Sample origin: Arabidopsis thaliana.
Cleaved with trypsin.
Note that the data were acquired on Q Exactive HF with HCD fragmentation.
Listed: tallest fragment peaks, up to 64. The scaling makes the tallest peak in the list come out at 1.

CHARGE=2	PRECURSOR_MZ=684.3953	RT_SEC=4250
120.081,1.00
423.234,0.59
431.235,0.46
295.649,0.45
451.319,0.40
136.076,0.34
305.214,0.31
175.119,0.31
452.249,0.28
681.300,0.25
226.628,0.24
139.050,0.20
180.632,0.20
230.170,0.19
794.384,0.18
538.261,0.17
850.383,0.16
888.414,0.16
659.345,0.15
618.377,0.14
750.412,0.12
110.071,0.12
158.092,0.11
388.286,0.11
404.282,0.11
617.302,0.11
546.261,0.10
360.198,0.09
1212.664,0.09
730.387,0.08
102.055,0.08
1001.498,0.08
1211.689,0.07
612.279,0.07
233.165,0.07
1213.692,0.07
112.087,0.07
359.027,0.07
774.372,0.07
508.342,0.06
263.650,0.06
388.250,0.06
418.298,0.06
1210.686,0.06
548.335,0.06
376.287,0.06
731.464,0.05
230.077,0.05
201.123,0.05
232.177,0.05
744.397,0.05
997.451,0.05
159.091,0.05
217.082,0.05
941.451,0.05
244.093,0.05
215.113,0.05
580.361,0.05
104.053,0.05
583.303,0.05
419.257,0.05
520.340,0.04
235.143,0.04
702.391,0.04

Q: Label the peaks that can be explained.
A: 112.087 immonium R-NH3, 120.081 immonium F, 158.092 y1-NH3, 175.119 y1, 305.214 tag ion, 376.287 a1, 404.282 b1, 423.234 y3, 538.261 y4, 618.377 b3, 731.464 b4, 750.412 y6

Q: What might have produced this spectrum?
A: (+304.21)-VVDIVDTFR
Conf.: confident, 99%

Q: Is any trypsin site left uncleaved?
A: Missed sites: 0.

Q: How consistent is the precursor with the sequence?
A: The theoretical value, m/z 684.3963, yields a relative error of -1.5 ppm.